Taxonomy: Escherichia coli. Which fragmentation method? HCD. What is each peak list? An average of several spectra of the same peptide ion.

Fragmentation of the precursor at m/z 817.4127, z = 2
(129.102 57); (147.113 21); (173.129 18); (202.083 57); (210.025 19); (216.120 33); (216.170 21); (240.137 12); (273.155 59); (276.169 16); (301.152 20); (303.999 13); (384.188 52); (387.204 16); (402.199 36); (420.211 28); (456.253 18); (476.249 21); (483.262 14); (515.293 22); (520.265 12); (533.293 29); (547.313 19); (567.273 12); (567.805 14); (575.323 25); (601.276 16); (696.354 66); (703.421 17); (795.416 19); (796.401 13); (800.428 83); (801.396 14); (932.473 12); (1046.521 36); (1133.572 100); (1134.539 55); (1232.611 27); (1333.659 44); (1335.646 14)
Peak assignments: 147.113 y(1) +K, 420.211 y(4) +GSE, 533.293 y(5) +I, 696.354 y(6) +Y, 795.416 y(7) +V, 932.473 y(8) +H, 1046.521 y(10) +GG, 1133.572 y(11) +S, 567.273 y(11)^2, 1232.611 y(12) +V, 1333.659 y(13) +T, 202.083 b(3) +SGG, 301.152 b(4) +V, 402.199 b(5) +T, 129.102 y(1)-H2O, 515.293 y(5)-H2O, 384.188 b(5)-H2O, 483.262 b(6)-H2O, 273.155 a(4)
ID: SGGVTVSGGHVYIGSEK - high, 99%
Modifications: none
Formula: C70H112N20O25
Share of listed intensity explained: 60%
Source protein: Outer membrane protein assembly factor BamB (bamB, P77774)
Position in protein: 112-128
Order not shown by the fragments: S1-G3, G14-E16